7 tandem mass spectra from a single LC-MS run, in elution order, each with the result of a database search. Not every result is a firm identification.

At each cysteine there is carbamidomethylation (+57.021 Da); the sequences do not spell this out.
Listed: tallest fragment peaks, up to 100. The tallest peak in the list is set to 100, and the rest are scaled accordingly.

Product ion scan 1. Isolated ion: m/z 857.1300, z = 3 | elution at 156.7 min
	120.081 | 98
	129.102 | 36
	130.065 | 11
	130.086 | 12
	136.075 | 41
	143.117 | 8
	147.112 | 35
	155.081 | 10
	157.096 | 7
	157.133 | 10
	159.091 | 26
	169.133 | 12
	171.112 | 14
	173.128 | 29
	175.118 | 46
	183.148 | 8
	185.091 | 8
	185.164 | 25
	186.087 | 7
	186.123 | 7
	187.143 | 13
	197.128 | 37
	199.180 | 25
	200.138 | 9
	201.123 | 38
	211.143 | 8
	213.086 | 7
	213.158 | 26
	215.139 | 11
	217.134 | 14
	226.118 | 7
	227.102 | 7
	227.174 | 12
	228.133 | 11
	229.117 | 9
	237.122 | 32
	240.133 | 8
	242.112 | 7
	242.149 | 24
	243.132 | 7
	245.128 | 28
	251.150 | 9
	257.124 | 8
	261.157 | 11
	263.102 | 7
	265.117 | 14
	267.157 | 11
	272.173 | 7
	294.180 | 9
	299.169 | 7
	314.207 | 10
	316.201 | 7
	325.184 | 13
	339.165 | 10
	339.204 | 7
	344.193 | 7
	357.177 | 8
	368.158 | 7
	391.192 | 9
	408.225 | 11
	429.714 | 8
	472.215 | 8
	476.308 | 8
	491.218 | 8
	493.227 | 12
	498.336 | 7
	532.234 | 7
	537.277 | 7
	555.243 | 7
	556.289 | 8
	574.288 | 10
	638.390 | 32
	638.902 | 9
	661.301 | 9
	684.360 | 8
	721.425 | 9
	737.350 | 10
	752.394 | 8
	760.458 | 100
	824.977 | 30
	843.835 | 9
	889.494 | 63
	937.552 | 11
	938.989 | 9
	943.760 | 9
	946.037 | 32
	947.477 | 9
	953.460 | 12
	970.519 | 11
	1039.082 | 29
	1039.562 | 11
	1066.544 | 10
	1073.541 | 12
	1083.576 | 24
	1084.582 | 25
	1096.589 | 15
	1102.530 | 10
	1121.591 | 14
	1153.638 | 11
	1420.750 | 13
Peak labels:
m/z 175.118: y1+ +R
m/z 498.336: y4+ +PLL
m/z 476.308: y8++
m/z 638.390: y12++
m/z 760.458: y14++ +PF
m/z 824.977: y15++ +Q[Deamidated]
m/z 889.494: y16++ +E
m/z 946.037: y17++ +L
m/z 1039.082: y18++ +W
m/z 1096.589: y19++ +D
m/z 265.117: b2+ +TY
m/z 493.227: b4+ +LD
m/z 661.301: b5-H2O+
m/z 237.122: a2+
m/z 226.118: int(PGA)
m/z 228.133: int(GAV)
m/z 325.184: int(PGAV)
m/z 120.081: immonium F
m/z 136.075: immonium Y
m/z 159.091: immonium W
Sequences that fit:
- TYLDWLEQ[Deamidated]PFPGAVPSLRPLLR [confident, 99%]

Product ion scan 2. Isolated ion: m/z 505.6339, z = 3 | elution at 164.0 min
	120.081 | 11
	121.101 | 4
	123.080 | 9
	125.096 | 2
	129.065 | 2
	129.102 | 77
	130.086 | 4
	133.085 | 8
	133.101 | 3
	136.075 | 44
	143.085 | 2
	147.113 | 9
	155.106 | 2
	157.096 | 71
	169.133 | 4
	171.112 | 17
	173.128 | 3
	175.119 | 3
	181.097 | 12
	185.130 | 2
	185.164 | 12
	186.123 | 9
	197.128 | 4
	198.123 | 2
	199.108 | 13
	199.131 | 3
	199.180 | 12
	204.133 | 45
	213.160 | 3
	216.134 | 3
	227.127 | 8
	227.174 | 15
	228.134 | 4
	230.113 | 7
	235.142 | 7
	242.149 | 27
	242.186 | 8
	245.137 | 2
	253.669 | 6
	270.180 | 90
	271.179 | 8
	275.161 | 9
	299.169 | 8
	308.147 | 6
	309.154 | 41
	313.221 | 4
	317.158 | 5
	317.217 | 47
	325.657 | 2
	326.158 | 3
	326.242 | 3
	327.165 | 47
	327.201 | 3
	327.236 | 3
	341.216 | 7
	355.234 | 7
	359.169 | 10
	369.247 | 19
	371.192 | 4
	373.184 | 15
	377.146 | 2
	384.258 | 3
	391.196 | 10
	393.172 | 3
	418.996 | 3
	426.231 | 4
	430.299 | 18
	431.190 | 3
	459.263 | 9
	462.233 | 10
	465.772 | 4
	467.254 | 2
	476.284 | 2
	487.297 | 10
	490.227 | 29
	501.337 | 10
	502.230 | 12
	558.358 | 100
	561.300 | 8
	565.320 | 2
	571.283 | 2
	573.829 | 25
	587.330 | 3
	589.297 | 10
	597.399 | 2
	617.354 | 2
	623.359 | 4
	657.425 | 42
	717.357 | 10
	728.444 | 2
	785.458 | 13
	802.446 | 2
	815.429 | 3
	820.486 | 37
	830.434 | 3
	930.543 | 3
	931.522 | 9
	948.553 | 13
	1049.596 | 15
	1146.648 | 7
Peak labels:
m/z 147.113: y1+ +K
m/z 204.133: y2+ +G
m/z 317.217: y3+ +I
m/z 430.299: y4+ +I
m/z 501.337: y5+ +A
m/z 558.358: y6+ +G
m/z 657.425: y7+ +V
m/z 820.486: y8+ +Y
m/z 948.553: y9+ +Q
m/z 1049.596: y10+ +T
m/z 1146.648: y11+ +P
m/z 573.829: y11++
m/z 623.359: y12++ +V
m/z 157.096: b1+ +[Carbamyl]-L
m/z 270.180: b2+ +L
m/z 369.247: b3+ +V
m/z 130.086: y1-NH3+
m/z 186.123: y2-H2O+
m/z 931.522: y9-NH3+
m/z 565.320: y11-NH3++
m/z 129.102: a1+
m/z 242.186: a2+
m/z 129.065: int(GA)
m/z 169.133: int(VP-CO)
m/z 171.112: int(IG)
m/z 181.097: int(PT-H2O)
m/z 185.130: int(AI)
m/z 185.164: int(LV-CO)
m/z 197.128: int(VP)
m/z 199.108: int(PT)
m/z 199.180: int(II-CO)
m/z 213.160: int(LV)
m/z 227.174: int(II)
m/z 228.134: int(VGA)
m/z 230.113: int(TQ)
m/z 242.149: int(GAI)
m/z 309.154: int(PTQ-H2O)
m/z 327.165: int(PTQ)
m/z 341.216: int(VGAI)
m/z 355.234: int(GAII)
m/z 391.196: int(QYV)
m/z 393.172: int(TQY)
m/z 426.231: int(VPTQ)
m/z 490.227: int(PTQY)
m/z 589.297: int(PTQYV)
m/z 136.075: immonium Y
Sequences that fit:
- [Carbamyl]-LLVPTQYVGAIIGK [confident, 99%]

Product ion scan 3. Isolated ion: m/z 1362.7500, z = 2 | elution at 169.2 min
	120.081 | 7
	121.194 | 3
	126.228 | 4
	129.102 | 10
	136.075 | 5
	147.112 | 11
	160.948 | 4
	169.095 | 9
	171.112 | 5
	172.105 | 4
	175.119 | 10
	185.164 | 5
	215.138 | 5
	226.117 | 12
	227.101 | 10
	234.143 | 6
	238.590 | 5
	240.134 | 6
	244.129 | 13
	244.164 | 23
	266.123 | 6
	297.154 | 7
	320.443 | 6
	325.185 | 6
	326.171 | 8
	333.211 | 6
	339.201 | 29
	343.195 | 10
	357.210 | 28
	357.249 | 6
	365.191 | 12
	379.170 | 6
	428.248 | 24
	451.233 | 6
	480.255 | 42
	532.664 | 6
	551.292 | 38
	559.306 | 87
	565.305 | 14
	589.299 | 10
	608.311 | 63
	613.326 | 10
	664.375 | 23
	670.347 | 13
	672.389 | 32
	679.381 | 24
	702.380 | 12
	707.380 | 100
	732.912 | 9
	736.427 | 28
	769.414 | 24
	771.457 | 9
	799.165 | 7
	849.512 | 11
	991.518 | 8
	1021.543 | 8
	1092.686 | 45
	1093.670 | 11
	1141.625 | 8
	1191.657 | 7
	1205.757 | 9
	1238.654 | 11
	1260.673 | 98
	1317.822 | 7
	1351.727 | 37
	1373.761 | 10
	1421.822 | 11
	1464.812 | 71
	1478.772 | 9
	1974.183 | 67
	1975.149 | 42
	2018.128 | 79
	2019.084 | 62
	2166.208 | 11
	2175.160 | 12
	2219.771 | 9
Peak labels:
m/z 147.112: y1+ +K
m/z 234.143: y2+ +S
m/z 333.211: y3+ +V
m/z 559.306: y5+ +PE
m/z 672.389: y6+ +L
m/z 771.457: y7+ +V
m/z 1021.543: y9+ +SY
m/z 1260.673: y12+ +PAA
m/z 1373.761: y13+ +I
m/z 2018.128: y19+
m/z 1191.657: y23++
m/z 244.129: b2+ +[Carbamyl]-SL
m/z 343.195: b3+ +V
m/z 480.255: b4+ +H
m/z 551.292: b5+ +A
m/z 608.311: b6+ +G
m/z 707.380: b7+ +V
m/z 1238.654: b12+
m/z 1351.727: b13+ +L
m/z 1464.812: b14+ +I
m/z 732.912: b14++
m/z 2166.208: b21+
m/z 129.102: y1-H2O+
m/z 226.117: b2-H2O+
m/z 325.185: b3-H2O+
m/z 679.381: a7+
m/z 169.095: int(PA)
m/z 227.101: int(PE)
m/z 240.134: int(PAA)
m/z 266.123: int(HAG)
m/z 326.171: int(PEV)
m/z 365.191: int(VHAG)
m/z 589.299: int(PAASYV)
m/z 136.075: immonium Y
Sequences that fit:
- [Carbamyl]-SLVHAGVPASYLLIPAASYVLPEVSK [confident, 99%]

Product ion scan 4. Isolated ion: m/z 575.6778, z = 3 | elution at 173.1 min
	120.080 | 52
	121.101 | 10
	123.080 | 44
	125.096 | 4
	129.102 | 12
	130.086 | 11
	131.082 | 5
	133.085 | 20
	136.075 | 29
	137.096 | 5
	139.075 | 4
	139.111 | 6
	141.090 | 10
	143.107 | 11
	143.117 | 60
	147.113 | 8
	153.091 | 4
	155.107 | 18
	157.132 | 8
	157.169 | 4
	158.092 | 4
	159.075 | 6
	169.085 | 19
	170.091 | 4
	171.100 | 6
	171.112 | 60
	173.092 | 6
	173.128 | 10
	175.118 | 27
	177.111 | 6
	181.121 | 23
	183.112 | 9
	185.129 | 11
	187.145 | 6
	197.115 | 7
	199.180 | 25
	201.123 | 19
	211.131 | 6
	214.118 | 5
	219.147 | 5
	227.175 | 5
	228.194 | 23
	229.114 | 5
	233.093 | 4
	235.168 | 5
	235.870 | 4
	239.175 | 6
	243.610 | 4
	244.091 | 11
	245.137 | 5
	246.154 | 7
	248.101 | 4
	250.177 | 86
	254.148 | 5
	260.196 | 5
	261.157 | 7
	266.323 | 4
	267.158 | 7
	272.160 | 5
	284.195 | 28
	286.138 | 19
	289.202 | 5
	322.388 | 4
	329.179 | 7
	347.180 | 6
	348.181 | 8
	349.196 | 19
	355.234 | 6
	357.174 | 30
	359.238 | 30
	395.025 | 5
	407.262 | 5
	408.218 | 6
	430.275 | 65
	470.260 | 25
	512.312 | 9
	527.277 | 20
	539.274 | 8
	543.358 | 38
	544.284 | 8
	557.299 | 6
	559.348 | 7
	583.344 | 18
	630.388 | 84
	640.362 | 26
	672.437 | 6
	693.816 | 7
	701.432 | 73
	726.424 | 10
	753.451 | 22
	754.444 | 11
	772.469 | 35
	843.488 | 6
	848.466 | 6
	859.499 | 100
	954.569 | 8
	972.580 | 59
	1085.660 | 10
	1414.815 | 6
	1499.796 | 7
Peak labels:
m/z 175.118: y1+ +R
m/z 246.154: y2+ +A
m/z 359.238: y3+ +L
m/z 430.275: y4+ +A
m/z 543.358: y5+ +I
m/z 630.388: y6+ +S
m/z 701.432: y7+ +A
m/z 772.469: y8+ +A
m/z 859.499: y9+ +S
m/z 972.580: y10+ +L
m/z 1085.660: y11+ +I
m/z 171.112: b2+ +AV
m/z 284.195: b3+ +L
m/z 355.234: b4+ +A
m/z 527.277: b6+ +GD
m/z 640.362: b7+ +L
m/z 753.451: b8+ +I
m/z 158.092: y1-NH3+
m/z 754.444: y8-H2O+
m/z 954.569: y10-H2O+
m/z 143.117: a2+
m/z 131.082: int(SA-CO)
m/z 157.132: int(LA-CO)
m/z 159.075: int(SA)
m/z 173.128: int(LS-CO)
m/z 183.112: int(LS-H2O)
m/z 185.129: int(LA)
m/z 199.180: int(LI-CO)
m/z 201.123: int(LS)
m/z 227.175: int(LI)
m/z 244.091: int(AGD)
m/z 254.148: int(LSA-H2O)
m/z 272.160: int(LSA)
m/z 286.138: int(GDL)
m/z 357.174: int(LAGD)
Sequences that fit:
- AVLAGDLILSAASIALAR [confident, 99%]

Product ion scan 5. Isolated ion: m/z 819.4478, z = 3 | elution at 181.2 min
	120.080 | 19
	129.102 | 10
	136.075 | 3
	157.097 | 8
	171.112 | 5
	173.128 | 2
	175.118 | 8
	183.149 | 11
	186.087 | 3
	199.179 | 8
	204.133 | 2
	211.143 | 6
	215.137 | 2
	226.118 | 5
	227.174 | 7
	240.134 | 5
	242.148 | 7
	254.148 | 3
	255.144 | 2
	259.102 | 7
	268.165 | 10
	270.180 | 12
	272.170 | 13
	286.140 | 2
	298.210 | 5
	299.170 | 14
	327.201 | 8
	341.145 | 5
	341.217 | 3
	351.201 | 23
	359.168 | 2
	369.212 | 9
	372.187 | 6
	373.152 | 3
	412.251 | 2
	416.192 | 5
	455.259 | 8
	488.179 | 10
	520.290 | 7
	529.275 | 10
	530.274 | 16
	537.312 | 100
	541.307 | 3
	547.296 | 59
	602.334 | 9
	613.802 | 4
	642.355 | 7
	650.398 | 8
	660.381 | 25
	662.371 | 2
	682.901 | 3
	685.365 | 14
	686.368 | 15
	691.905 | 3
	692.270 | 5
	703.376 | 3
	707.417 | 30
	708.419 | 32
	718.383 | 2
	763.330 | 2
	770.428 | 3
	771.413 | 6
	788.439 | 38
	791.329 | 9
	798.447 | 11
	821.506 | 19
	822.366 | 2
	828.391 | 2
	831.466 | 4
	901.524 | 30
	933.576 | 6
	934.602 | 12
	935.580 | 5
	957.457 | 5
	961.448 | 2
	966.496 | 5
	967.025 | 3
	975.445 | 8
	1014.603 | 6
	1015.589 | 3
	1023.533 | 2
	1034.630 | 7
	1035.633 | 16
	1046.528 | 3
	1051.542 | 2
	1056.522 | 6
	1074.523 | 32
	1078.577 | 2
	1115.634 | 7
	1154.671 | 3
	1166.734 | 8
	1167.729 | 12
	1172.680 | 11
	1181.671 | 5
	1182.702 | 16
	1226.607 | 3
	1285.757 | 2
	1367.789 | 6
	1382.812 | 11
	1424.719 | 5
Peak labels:
m/z 175.118: y1+ +R
m/z 547.296: y4+ +PQF
m/z 660.381: y5+ +L
m/z 788.439: y6+ +Q
m/z 901.524: y7+ +L
m/z 1014.603: y8+ +L
m/z 1172.680: y10+ +GT
m/z 1285.757: y11+ +L
m/z 1382.812: y12+ +P
m/z 691.905: y12++
m/z 171.112: b2+ +LG
m/z 828.391: b9+
m/z 1074.523: b11+ +FV
m/z 530.274: y4-NH3+
m/z 771.413: y6-NH3+
m/z 1154.671: y10-H2O+
m/z 682.901: y12-H2O++
m/z 1056.522: b11-H2O+
m/z 1424.719: b15-H2O+
m/z 1046.528: a11+
m/z 268.165: int(GLP)
m/z 369.212: int(PLGT)
m/z 373.152: int(PM[Oxidation]GA)
m/z 488.179: int(PM[Oxidation]GAD)
m/z 120.080: immonium F
Sequences that fit:
- LGLPM[Oxidation]GADGFVPLGTLLQLPQFR [confident, 99%]

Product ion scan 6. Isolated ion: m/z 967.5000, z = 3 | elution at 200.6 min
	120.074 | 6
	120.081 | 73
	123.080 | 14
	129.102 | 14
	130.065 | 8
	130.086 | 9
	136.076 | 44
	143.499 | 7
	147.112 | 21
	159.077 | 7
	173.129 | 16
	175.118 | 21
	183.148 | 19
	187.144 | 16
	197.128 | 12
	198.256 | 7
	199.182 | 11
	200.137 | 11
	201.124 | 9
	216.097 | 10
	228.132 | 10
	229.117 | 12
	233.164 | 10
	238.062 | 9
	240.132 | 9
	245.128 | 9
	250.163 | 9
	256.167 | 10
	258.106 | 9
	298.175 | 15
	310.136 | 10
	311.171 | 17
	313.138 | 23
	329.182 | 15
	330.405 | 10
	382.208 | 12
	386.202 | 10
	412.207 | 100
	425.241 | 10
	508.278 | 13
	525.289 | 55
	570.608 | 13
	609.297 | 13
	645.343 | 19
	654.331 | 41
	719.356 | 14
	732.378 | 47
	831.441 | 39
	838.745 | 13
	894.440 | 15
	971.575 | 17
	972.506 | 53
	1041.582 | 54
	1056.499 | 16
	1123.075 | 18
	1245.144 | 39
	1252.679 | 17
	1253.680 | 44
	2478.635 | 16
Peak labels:
m/z 175.118: y1+ +R
m/z 645.343: y5+
m/z 732.378: y6+ +S
m/z 831.441: y7+ +V
m/z 1041.582: y9+ +PL
m/z 1252.679: y11+ +PN
m/z 972.506: y17++
m/z 1123.075: y20++ +AVM
m/z 120.081: immonium F
m/z 1253.680: y11+ 13C
Sequences that fit:
- LAEVLEAVMPHLDQTPNPLVSSVFHR selected as M+1 [probable, 90%]

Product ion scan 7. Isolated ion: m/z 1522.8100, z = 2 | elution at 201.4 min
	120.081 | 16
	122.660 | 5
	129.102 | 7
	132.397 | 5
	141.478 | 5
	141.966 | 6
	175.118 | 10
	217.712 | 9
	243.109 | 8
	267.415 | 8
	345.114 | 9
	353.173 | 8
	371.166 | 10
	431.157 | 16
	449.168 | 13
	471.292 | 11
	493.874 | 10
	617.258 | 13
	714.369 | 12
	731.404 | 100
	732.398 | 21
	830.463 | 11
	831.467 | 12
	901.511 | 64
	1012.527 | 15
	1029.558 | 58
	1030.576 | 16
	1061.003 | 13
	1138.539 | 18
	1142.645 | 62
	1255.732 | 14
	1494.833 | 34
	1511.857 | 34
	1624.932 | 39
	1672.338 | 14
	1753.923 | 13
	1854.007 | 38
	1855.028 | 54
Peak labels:
m/z 731.404: y6+
m/z 830.463: y7+ +V
m/z 901.511: y8+ +A
m/z 1029.558: y9+ +Q
m/z 1142.645: y10+ +L
m/z 1255.732: y11+ +L
m/z 1511.857: y13+ +QQ
m/z 1624.932: y14+ +L
m/z 449.168: b4+
m/z 129.102: y1-H2O+
m/z 471.292: y4-H2O+
m/z 714.369: y6-NH3+
m/z 1012.527: y9-NH3+
m/z 1494.833: y13-NH3+
m/z 431.157: b4-H2O+
m/z 617.258: b6-H2O+
m/z 243.109: int(NQ)
m/z 371.166: int(NQQ)
m/z 831.467: y7+ 13C
Sequences that fit:
- ETMSVSLNQTVTQLQQLLQAVNQQLTK selected as M+1 [possible, 60%]
- ETMSVSLNQTVTQ[Deamidated]LQQLLQAVNQQLTK [unlikely, 30%]

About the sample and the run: This one is from Homo sapiens. Conditions of this sample: run type: fraction series; strain: HEK293; material: cells; dose: 1 mg peptide; fraction: 03. Cleaved with trypsin. Acquired with HCD fragmentation.